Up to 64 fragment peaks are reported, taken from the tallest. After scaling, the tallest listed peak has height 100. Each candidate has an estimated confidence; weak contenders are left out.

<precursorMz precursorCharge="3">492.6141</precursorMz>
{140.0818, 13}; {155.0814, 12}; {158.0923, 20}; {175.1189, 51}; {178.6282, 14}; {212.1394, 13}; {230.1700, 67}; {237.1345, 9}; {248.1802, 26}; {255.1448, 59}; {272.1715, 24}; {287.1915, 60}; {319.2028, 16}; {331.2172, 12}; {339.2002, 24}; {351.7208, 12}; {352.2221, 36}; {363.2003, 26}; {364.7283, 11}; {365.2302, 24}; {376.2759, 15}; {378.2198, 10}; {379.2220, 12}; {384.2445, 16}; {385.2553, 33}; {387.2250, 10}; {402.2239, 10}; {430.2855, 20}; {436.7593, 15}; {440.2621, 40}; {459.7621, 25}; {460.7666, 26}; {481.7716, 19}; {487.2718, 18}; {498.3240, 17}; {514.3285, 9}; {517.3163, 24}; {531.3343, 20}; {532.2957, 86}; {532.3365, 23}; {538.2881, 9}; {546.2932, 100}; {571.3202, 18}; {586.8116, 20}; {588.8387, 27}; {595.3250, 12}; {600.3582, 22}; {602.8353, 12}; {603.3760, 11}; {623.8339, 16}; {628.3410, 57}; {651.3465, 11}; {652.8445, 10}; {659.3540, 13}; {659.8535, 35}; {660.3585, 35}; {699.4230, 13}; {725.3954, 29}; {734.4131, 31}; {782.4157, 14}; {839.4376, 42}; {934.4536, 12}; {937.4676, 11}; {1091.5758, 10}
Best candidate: [TMT6plex]-GPPRGGPGGELPR
Confidence in the match: 99%
Other contenders: none found
Modified residues: a TMT 6/10/11-plex tag on the N-terminus; Molecular formula: C61[13C]4H107N20[15N]O18; Mass error: -0.2 ppm; Share of listed intensity explained: 51%; Cleavages seen: 11 of 12; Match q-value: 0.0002; Source protein: Eukaryotic translation initiation factor 4 gamma 1 (EIF4G1, Q04637); Protein's organism: Homo sapiens; Order not shown by the fragments: P3-R4
Matched peaks: internal-GP = 155.08; y1-NH3 = 158.09; y1 = 175.12; intact tag = 230.17; y2-NH3 = 255.14; y2 = 272.17; b1 = 287.19; b4++ = 319.20; b5-NH3++ = 339.20; y7++ = 363.20; b2 = 384.24; y3 = 385.26; b9++ = 481.77; y11-NH3++ = 538.29; b10++ = 546.29; y5 = 571.32; y12-NH3++ = 586.81; y12++ = 595.33; b11++ = 602.84; y6 = 628.34; y7 = 725.40; b6-NH3 = 734.41; y8 = 782.42; y9 = 839.44; b10 = 1091.58

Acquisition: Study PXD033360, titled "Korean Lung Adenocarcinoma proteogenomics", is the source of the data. The sample derives from Homo sapiens. Digestion of the proteins employed trypsin. Instrument: Q Exactive (fragmentation by HCD).